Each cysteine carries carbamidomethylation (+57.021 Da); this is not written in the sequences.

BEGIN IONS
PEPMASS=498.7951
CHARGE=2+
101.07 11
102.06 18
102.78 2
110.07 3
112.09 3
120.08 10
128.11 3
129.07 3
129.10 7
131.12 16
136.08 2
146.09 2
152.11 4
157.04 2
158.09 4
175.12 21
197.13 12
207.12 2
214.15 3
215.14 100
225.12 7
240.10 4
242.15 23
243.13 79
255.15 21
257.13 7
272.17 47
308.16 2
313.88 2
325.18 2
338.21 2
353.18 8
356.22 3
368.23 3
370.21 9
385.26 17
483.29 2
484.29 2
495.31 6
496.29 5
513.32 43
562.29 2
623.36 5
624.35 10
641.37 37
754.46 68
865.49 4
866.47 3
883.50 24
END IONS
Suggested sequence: LELQQLPR [very high]
Calculated monoisotopic mass: 995.5764 Da; Error: -0.7 ppm; Intensity explained: 86%; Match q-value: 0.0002; From protein: Small ribosomal subunit protein uS14 (rpsN, Q0K632); Measured neutral mass: 995.576 Da; Order not shown by the fragments: none
Identified fragments:
- y1, 175.12
- y2, 272.17
- y3, 385.26
- y4, 513.32
- y5, 641.37
- y6, 754.46
- y7, 883.50
- b2, 243.13
- b3, 356.22
- y1-NH3, 158.09
- y2-NH3, 255.15
- y3-NH3, 368.23
- y4-H2O, 495.31
- y4-NH3, 496.29
- y5-NH3, 624.35
- y7-H2O, 865.49
- y7-NH3, 866.47
- b2-H2O, 225.12
- b3-H2O, 338.21
- a2, 215.14
- int(LQ-CO), 214.15
- int(LQ), 242.15
- int(QQ), 257.13
- int(LQQ), 370.21
- int(LQQL), 483.29
- Q immonium, 101.07
- E immonium, 102.06
- R-NH3 immonium, 112.09

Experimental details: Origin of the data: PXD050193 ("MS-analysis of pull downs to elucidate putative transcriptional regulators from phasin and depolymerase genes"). Biological source: Cupriavidus necator H16. Conditions of this sample: strain: Re2058/pCB113 (derived from H16); material: promoter pull-down eluate from crude protein extract; medium: mineral salts medium with canola oil and urea; treatment: promoter DNA pull-down. Proteins were subjected to digestion with trypsin. Source instrument: Q Exactive HF. Peaks come from MaxQuant's processed lists, in which most multiply charged fragments are given as 1+.